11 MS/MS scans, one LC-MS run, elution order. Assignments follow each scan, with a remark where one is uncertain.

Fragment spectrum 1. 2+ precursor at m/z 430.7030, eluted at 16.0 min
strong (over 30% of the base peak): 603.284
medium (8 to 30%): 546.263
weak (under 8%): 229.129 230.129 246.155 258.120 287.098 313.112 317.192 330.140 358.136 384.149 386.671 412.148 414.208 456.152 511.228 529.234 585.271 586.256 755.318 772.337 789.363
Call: AWGDNAAR (confidence 99%)
Observed mass: 859.391 Da; Order not shown by the fragments: D4-N5, A7-R8
Annotated peaks:
mz,ion
603.284,y6
546.263,y5
586.256,y6-17
789.363,y7
386.671,y7-17^2
287.098,internal-GDN
230.129,a2
317.192,y3
529.234,y5-17
358.136,internal-GDNA
258.120,b2
585.271,y6-18
414.208,y4-17
229.129,y2-17
772.337,y7-17
246.155,y2

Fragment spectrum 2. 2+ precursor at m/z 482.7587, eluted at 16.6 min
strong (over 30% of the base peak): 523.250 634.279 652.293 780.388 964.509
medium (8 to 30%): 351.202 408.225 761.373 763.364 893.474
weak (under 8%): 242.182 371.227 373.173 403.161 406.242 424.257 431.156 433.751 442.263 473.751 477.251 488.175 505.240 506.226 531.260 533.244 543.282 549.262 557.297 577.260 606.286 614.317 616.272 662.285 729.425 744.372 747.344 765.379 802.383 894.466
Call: M[Oxidation]SAVTAIAGK (confidence 85%)
Observed mass: 963.503 Da; Order not shown by the fragments: M1-T5, I7-A8, G9-K10
Annotated peaks:
mz,ion
964.509,prec
761.373,b8
442.263,y5-17
473.751,prec-18^2
506.226,b5
577.260,b6
371.227,y4-17

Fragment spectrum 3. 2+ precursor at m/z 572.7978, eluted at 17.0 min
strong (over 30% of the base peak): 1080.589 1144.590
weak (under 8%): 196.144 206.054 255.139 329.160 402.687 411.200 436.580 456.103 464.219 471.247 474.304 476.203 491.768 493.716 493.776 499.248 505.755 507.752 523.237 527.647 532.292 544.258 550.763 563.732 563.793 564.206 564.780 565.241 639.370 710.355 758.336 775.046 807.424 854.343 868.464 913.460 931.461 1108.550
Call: GRDLM[Oxidation]QGVPR (confidence 60%)
Observed mass: 1143.581 Da
Annotated peaks:
mz,ion
1144.590,prec
563.793,prec-18^2
710.355,b7-64
913.460,y8-18
329.160,b3
931.461,y8

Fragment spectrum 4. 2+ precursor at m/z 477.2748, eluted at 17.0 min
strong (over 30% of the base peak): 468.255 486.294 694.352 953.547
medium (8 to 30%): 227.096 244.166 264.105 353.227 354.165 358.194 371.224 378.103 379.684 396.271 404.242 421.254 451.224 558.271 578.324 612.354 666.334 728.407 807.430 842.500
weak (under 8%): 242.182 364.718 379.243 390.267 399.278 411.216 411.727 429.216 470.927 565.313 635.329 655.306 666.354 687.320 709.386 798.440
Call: RPVDPELK (confidence 99%)
Observed mass: 952.535 Da; Order not shown by the fragments: R1-V3
Annotated peaks:
mz,ion
694.352,b6
468.255,b4
953.547,prec
486.294,y4
807.430,b7
451.224,b4-17
353.227,b3
371.224,y3-18
666.354,a6
565.313,b5

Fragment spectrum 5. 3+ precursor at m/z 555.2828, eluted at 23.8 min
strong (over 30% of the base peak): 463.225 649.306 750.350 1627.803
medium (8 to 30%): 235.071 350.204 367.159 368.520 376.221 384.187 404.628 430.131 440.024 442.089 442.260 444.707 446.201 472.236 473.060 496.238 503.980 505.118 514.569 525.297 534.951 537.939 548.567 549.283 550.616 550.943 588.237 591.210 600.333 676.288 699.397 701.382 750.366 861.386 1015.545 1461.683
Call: KALETGVSQTWSNSR (confidence 90%)
Observed mass: 1662.827 Da; Order not shown by the fragments: K1-E4, T5-G6, S8-Q9, S12-R15
Annotated peaks:
mz,ion
649.306,y5
463.225,y4
750.350,y6
699.397,b7
600.333,b6
861.386,y7-17
1015.545,b10
549.283,prec-18^3
350.204,b7^2
525.297,b5-18
442.260,b4
446.201,y4-17

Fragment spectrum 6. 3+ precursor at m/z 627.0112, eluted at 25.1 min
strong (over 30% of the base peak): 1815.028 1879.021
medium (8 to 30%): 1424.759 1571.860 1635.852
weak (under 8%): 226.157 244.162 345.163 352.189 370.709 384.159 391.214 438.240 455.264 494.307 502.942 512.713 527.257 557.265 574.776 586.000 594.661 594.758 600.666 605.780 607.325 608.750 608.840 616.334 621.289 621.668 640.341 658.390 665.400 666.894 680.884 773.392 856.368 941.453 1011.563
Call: RPDGTLVTAM[Oxidation]RPIPNPK (confidence 90%)
Observed mass: 1878.012 Da; Order not shown by the fragments: R1-T5, V7-R11, P12-I13, P14-N15, P16-K17
Annotated peaks:
mz,ion
1879.021,prec
1635.852,b15
1571.860,b15-64
1424.759,b13
640.341,b6
527.257,b5
665.400,y6
244.162,y2
226.157,y2-18
438.240,y4-17
455.264,y4

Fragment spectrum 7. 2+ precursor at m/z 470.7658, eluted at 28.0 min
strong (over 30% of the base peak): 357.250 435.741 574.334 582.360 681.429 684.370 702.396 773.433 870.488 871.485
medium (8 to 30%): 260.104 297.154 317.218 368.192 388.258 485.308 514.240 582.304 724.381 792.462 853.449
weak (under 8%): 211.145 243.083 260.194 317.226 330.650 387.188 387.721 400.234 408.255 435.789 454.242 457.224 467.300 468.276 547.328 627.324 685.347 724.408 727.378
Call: MQVPQPIK (confidence 99%)
Observed mass: 939.517 Da; Order not shown by the fragments: M1-Q2, I7-K8
Annotated peaks:
mz,ion
582.360,y5
357.250,y3
681.429,y6
260.104,b2
792.462,y7-17
485.308,y4
260.194,y2
243.083,b2-17
467.300,y4-18
Likely also present: APAQWAGLK, 2+, precursor 471.26. Ions: y3 317.218, b4 368.192, y4 388.258, y5 574.334, y6 702.396, y7 773.433, y8 870.488

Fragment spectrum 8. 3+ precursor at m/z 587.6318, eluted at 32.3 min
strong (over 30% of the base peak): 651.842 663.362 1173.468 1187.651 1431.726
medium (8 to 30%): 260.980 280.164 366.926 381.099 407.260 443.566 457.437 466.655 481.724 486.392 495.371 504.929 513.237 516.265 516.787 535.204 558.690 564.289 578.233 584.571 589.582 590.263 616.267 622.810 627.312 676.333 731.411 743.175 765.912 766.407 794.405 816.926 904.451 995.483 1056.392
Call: ETVEDGVDRAPNAFLK (confidence 90%)
Observed mass: 1759.874 Da; Order not shown by the fragments: E1-T2, G6-A13, F14-K16
Annotated peaks:
mz,ion
1431.726,y13
651.842,y12^2
1187.651,y11
407.260,y3
766.407,y14^2 iso1
765.912,y14^2

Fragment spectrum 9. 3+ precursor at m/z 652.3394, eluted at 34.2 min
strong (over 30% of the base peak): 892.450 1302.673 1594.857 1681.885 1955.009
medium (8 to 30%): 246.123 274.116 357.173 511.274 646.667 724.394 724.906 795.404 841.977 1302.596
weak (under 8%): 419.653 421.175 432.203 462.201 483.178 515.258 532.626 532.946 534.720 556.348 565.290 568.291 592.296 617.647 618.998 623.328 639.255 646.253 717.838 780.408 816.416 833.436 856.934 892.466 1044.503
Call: SWSFGEIKKPETINYR (confidence 90%)
Observed mass: 1953.996 Da; Order not shown by the fragments: G5-K9, E11-R16
Annotated peaks:
mz,ion
1681.885,y14
1955.009,prec
1594.857,y13
892.450,y7
246.123,a2
274.116,b2
646.667,prec-17^3
724.394,y12^2
795.404,y6
623.328,y15^3

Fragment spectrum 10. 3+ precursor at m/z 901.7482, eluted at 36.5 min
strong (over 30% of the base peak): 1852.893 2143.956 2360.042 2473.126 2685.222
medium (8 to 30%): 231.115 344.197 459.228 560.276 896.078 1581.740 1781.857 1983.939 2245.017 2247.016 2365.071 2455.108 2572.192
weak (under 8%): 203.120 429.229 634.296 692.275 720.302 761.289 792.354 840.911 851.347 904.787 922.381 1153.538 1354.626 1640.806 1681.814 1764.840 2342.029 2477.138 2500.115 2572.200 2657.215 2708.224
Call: MVLDTC[Carbamidomethyl]MATVGAVSNPDHMNQNLGK (confidence 99%)
Observed mass: 2702.223 Da; Order not shown by the fragments: G11-V13, P16-L23, G24-K25
Annotated peaks:
mz,ion
2473.126,y23
2360.042,y22
2143.956,y20
1852.893,y18
2245.017,y21
2455.108,y23-18
1983.939,y19
896.078,prec-17^3
1781.857,y17
1581.740,y15
459.228,b4
344.197,b3
2572.192,y24
231.115,b2
560.276,b5
2342.029,y22-18
1354.626,y12
840.911,y16^2
1153.538,y10
720.302,b6
203.120,a2
2500.115,b23
922.381,b8
851.347,b7
1764.840,y17-17
634.296,y11^2

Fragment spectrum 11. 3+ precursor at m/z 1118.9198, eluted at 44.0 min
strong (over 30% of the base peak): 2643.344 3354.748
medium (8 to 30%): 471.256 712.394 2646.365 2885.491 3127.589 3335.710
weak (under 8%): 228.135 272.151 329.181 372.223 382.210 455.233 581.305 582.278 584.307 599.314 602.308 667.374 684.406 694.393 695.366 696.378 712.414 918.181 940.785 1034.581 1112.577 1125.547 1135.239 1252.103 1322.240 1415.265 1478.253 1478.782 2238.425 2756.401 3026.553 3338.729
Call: NLTAAGALPIAITDNLNFGSPEKPETM[Oxidation]GQIVR (confidence 60%)
Observed mass: 3353.738 Da
Annotated peaks:
mz,ion
2643.344,y24
712.394,b8
3127.589,y30
471.256,b5
2756.401,y25
3026.553,y29
382.210,b4-18
599.314,b7
228.135,b2
582.278,b7-17
1478.253,y28^2
329.181,b3
695.366,b8-17
581.305,b7-18
684.406,a8
694.393,b8-18

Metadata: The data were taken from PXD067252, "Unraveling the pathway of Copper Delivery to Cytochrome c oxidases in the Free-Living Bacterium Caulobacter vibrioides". Organism of origin: Caulobacter vibrioides NA1000. The sample: strain: NA1000; material: whole cells. For digestion, trypsin was used. The experiment used timsTOF Pro as its mass spectrometer.